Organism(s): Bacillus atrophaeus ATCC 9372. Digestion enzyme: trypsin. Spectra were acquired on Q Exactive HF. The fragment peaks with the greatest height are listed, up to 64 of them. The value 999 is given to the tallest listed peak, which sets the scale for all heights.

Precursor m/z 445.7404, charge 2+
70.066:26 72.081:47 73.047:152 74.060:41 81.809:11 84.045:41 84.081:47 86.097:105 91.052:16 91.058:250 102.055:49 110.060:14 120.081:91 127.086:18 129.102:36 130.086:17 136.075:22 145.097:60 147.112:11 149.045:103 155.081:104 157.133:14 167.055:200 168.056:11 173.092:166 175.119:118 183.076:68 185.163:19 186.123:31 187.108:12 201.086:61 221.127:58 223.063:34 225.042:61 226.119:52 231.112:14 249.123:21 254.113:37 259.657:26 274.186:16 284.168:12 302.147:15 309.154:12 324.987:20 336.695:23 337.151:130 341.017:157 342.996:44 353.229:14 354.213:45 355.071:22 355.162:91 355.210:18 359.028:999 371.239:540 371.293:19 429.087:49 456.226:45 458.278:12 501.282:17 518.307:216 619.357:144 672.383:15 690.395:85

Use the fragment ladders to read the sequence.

From precursor m/z 445.7404 and charge 2+, the neutral mass comes to 889.466 Da.

We read the y series from the C-terminus, starting from water plus a proton (19.018):
y1 175.119: +156.101 = R
y2 274.186: +99.067 = V
y3 371.239: +97.053 = P
y4 518.307: +147.068 = F
y5 619.357: +101.050 = T
y6 690.395: +71.038 = A
The gap from the last y ion to the whole peptide (MH+) is 200.08, which corresponds to possibly A + E

Sequence with mass gaps: (200.08 Da)ATFPVR.

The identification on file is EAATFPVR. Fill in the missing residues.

EA accounts for the 200.08 gap (calc. 200.080).
Calculated mass 889.466 Da; observed 889.466 Da.

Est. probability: 0.99
Matched peaks:
70.07  imm P
72.08  imm V
74.06  imm T
84.05  imm E-18
102.06  a1
120.08  imm F
173.09  a2
175.12  y1
183.08  b2-18
201.09  b2
254.11  b3-18
259.66  y4^2+
274.19  y2
336.70  y6-18^2+
353.23  y3-18
354.21  y3-17
355.16  b4-18
371.24  y3
501.28  y4-17
518.31  y4
619.36  y5
672.38  y6-18
690.40  y6